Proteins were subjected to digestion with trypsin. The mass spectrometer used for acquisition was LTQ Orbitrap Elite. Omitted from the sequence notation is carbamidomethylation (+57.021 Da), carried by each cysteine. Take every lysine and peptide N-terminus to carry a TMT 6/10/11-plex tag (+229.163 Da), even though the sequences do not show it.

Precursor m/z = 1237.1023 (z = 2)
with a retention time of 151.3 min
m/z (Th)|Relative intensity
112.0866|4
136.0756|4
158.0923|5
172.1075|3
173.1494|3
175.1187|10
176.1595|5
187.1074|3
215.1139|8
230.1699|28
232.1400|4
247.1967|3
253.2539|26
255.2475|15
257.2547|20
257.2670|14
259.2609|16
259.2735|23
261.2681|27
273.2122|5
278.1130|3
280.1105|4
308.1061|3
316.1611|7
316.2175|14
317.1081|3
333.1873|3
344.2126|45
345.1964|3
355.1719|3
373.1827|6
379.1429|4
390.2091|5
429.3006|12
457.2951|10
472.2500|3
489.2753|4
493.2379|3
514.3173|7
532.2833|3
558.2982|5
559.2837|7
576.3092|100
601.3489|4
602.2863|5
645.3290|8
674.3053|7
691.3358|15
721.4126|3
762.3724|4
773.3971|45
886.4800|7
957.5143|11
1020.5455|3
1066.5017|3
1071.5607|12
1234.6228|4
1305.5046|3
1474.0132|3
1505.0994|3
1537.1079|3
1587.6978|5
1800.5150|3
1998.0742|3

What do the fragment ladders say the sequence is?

A neutral mass of 2472.190 Da follows from the precursor at m/z 1237.1023 with charge 2+.

Beginning at water plus a proton (19.018), read the y ions from the C-terminus:
y1 175.1187: +156.1009 = R
y2 232.1400: +57.0213 = G
y3 333.1873: +101.0473 = T
y4 390.2091: +57.0218 = G
y5 489.2753: +99.0662 = V
y6 576.3092: +87.0339 = S
y7 691.3358: +115.0266 = tentatively D
y8 762.3724: +71.0366 = A
From the last y ion to the intact peptide (MH+): 1710.82 = an unread stretch

Here is the b series, read from the N-terminus and starting from a proton (1.007):
b1 344.2126: +343.2053 = N with the terminal +229.16
b2 457.2951: +113.0825 = L/I
b3 514.3173: +57.0222 = G
b4 601.3489: +87.0316 = S
b6 773.3971: +172.0482 = a mass that would fit D + G
b7 886.4800: +113.0829 = L/I
b8 957.5143: +71.0343 = A
b9 1071.5607: +114.0464 = N
b10 1234.6228: +163.0621 = Y

Joining the ladders at b 1234.6228 and y 762.3724: 477.21 = an unread stretch

Reading, N- to C-terminus: NLGS<172.0482>LANY<477.21>A<115.0266>SVGTGR (unresolved stretches are given as masses). L stands for leucine or isoleucine, which have the same mass.

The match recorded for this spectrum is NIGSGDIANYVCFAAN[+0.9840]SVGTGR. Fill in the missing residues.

GD accounts for the 172.0482 gap (calc. 172.048).
VC[+57.0215]FA accounts for the 477.21 gap (calc. 477.205).
N[+0.9840] accounts for the 115.0266 gap (calc. 115.027).
Total: 2472.191 Da calculated, 2472.190 Da from the precursor.

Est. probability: 99%
Fragment annotation: imm R-NH3 112.09, imm Y 136.08, y1-NH3 158.09, y1 175.12, int(SV) 187.11, y2-NH3 215.11, tag ion 230.17, y2 232.14, int(NY) 278.11, int(CF-CO) 280.11, int(CF) 308.11, y3-NH3 316.16, a1 316.22, int(GSGD) 317.11, y3 333.19, b1 344.21, y4-NH3 373.18, int(CFA) 379.14, y4 390.21, a2 429.30, b2 457.30, y5-NH3 472.25, y5 489.28, b3 514.32, y6-H2O 558.30, y6-NH3 559.28, y6 576.31, b4 601.35, y7-NH3 674.31, y7 691.34, y8 762.37, b6 773.40, b7 886.48, b8 957.51, b9 1071.56, b10 1234.62